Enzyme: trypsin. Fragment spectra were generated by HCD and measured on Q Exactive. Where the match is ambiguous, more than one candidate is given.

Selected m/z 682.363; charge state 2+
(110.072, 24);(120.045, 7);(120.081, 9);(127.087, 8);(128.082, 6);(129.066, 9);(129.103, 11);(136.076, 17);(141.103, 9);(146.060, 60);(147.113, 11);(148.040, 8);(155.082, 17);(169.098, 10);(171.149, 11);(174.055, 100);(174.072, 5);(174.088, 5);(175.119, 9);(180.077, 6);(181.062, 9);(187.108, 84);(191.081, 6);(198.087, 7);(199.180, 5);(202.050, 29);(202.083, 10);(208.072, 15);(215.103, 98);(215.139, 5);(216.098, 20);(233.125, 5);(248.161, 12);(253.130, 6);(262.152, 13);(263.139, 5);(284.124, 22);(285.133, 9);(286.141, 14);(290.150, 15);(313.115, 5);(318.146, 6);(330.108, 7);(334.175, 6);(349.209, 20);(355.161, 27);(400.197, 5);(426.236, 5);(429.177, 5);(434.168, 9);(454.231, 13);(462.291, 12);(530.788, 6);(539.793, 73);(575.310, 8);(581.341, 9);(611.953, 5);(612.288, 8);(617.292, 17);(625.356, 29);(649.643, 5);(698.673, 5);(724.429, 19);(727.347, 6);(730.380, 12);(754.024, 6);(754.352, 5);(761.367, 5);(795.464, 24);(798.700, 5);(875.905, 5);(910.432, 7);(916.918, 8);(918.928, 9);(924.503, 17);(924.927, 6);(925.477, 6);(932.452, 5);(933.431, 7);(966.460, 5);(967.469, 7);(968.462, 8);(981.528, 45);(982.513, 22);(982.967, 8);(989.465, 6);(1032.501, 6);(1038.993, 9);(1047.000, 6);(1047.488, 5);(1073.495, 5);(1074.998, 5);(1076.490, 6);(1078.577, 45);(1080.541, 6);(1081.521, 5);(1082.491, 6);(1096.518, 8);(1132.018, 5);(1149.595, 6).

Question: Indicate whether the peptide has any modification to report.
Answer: No, none to report.

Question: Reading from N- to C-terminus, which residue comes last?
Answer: Lysine (K).

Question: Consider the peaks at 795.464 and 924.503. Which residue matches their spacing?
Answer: The residue mass of glutamate (E) is 129.043, which matches the gap of 129.039.

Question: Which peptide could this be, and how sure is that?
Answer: DVAPGEAVYITTK
Estimated confidence: 99%

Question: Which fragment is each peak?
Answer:
ion	m/z
y1-H2O	129.103
Y immonium	136.076
y1	147.113
a2	187.108
b2	215.103
y2	248.161
int(PGE)	284.124
b3	286.141
int(AVY)	334.175
y3	349.209
int(APGE)	355.161
int(PGEAV)	454.231
y4	462.291
y10-H2O 2+	530.788
y10 2+	539.793
y11 2+	575.310
int(PGEAVY)	617.292
y5	625.356
y6	724.429
y7	795.464
y8	924.503
y9	981.528
y10	1078.577

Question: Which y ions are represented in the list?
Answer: y1, y2, y3, y4, y5, y6, y7, y8, y9, y10 and y11.